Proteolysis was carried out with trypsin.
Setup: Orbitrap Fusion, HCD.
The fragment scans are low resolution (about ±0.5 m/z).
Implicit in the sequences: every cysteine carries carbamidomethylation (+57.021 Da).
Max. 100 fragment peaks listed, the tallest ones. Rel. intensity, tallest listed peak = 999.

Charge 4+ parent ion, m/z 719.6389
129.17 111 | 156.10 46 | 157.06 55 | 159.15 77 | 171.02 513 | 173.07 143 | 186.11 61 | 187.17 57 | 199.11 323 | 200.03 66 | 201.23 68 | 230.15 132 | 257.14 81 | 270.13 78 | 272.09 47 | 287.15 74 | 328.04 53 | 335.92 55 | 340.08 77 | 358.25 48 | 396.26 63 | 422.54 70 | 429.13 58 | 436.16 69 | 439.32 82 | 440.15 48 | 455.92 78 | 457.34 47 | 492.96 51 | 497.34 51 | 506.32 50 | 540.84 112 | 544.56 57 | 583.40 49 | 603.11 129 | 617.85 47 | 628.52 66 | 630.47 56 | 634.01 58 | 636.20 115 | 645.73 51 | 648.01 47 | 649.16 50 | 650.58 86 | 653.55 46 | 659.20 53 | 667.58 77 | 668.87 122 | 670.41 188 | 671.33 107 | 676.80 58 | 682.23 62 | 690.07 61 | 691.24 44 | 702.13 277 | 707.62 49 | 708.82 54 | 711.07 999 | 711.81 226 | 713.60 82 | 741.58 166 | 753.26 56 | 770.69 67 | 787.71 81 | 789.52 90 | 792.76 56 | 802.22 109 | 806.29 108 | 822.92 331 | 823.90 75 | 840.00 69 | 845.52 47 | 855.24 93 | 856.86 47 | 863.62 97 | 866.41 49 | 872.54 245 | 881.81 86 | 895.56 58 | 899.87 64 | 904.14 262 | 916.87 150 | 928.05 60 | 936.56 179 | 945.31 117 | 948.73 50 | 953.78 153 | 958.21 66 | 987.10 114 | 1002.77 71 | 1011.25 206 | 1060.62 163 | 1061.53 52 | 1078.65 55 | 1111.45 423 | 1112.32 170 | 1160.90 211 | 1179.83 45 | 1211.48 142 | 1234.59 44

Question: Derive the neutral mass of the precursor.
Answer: 2874.526 Da, obtained as 4 × (m/z − 1.00728).

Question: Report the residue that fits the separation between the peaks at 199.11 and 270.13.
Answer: The observed gap, 71.02, agrees with the residue mass of alanine (A), 71.04.

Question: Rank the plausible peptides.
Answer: VVAGQTVTVDVPVHFVNEDQAPGIKQK
Posterior probability: 0.99

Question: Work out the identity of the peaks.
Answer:
171.02  a2
199.11  b2
257.14  y2-18
270.13  b3
603.11  y16^3
636.20  y17^3
670.41  y6
671.33  y6 13C
702.13  b14^2
741.58  y7
806.29  y14^2
855.24  b9 or y15^2
881.81  b17^2
904.14  y16^2
953.78  y17^2
1011.25  y18^2
1060.62  y19^2
1111.45  y20^2
1160.90  y21^2
1211.48  y22^2

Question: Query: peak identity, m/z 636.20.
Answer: The ion observed at m/z 636.20 is y17^3. It represents the last 17 residues (VPVHFVNEDQAPGIKQK), charge 3+.

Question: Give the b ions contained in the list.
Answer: b2, b3, b14 and b17.